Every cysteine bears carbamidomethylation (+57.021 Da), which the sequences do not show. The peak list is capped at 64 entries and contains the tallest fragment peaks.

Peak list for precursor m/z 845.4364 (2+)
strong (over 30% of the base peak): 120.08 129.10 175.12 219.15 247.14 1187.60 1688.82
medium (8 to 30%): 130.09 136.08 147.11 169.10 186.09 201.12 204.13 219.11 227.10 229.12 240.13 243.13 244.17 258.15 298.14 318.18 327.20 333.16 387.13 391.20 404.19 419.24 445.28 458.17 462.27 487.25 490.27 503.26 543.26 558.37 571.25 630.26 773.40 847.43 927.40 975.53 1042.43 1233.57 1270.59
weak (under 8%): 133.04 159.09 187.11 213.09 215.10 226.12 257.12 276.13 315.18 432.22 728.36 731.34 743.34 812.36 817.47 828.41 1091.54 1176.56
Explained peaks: 147.11 is y1 +K; 445.28 is y4 +GLQ; 558.37 is y5 +I; 817.47 is y7 +CV; 975.53 is y9 +SA; 1187.60 is y11 +PD; 247.14 is b2 +VF; 318.18 is b3 +A; 432.22 is b4 +N; 503.26 is b5 +A; 129.10 is y1-H2O; 130.09 is y1-NH3; 258.15 is y2-NH3; 219.15 is a2; 257.12 is internal ANA; 333.16 is internal FAN; 404.19 is internal FANA; 120.08 is imm F; 133.04 is imm C(cam)
Assignment: VFANAPDSACVIGLQK
Posterior probability: 99%
Other candidates: nothing close
Calculated monoisotopic mass: 1688.8556 Da
Bond coverage: 9 of 15
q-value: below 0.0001
Taxon: Ovis aries
Residues the ladder does not order: V1-F2, P6-D7, S8-A9, C10-V11, G13-Q15

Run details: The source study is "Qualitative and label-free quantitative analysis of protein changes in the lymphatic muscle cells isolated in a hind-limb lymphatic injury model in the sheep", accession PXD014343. The sample under study is from Ovis aries. Primary lymphatic muscle cells (passages 5-7) lysed in 8 M urea/2% SDS/ammonium bicarbonate, sonicated, reduced, alkylated, trypsin digested; label-free LC-MS/MS on Q Exactive Plus (spectral counting and MS1 area). The sample: material: primary lymphatic muscle cells (cultured); medium: DMEM high glucose with 10% fetal bovine serum; pooling: cells pooled from three sheep by leg of origin. The proteins underwent trypsin digestion.